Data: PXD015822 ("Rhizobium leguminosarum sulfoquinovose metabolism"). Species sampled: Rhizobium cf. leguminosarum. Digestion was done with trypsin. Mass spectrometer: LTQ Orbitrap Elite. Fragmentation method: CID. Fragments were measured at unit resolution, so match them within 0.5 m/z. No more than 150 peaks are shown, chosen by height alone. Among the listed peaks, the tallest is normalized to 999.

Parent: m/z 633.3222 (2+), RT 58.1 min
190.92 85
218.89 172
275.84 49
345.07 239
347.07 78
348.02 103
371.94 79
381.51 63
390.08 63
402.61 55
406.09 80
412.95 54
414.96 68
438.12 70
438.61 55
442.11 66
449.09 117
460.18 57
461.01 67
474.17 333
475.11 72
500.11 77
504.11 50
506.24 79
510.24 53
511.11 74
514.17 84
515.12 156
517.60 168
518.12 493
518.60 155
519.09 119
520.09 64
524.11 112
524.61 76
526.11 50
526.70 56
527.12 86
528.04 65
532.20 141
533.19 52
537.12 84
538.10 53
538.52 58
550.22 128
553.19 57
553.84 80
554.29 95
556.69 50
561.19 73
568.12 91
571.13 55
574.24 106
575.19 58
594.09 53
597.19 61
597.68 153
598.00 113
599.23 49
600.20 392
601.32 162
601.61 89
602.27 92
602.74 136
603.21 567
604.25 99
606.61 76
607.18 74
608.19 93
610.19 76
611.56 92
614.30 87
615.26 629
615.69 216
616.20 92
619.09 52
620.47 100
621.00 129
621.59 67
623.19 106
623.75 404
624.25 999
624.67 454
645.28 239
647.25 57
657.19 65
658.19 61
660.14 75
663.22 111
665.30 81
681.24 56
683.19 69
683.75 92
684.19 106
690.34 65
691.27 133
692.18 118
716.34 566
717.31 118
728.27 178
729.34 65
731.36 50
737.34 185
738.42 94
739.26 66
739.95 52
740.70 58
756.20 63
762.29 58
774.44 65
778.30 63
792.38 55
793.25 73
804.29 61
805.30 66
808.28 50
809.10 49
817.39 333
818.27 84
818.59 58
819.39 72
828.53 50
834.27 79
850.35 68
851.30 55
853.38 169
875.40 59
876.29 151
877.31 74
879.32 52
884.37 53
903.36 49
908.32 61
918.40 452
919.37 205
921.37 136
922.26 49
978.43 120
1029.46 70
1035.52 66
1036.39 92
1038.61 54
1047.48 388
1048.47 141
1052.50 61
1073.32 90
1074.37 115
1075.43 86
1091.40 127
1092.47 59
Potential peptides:
#1 AFETTLEEGLR	0.99
Mods: none
Elemental formula: C55H88N14O20
Matched intensity: 36%
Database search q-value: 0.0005
Measured neutral mass: 1264.630 Da
Residues whose order the peaks leave open: none
Marked peaks: p-18^2 624.25 | y5 603.21 | y6 716.34 | y8 918.40 | y9 1047.48 | y4 474.17 | y7 817.39 | b6-18 645.28 | y3 345.07 | y8 isotope 919.37 | b2 218.89 | y10^2 597.68 | b5-18 532.20 | y9 isotope 1048.47 | b8 921.37 | b5 550.22 | b10 1091.40 | b9 978.43 | y6 isotope 717.31 | b4 449.09 | b6 663.22 | b3 348.02 | y5 isotope 604.25 | y7 isotope 818.27 | y4 isotope 475.11 | y9-18 1029.46 | b10 isotope 1092.47 | b7 792.38 | b5-18 isotope 533.19 | b8 isotope 922.26 | b8-18 903.36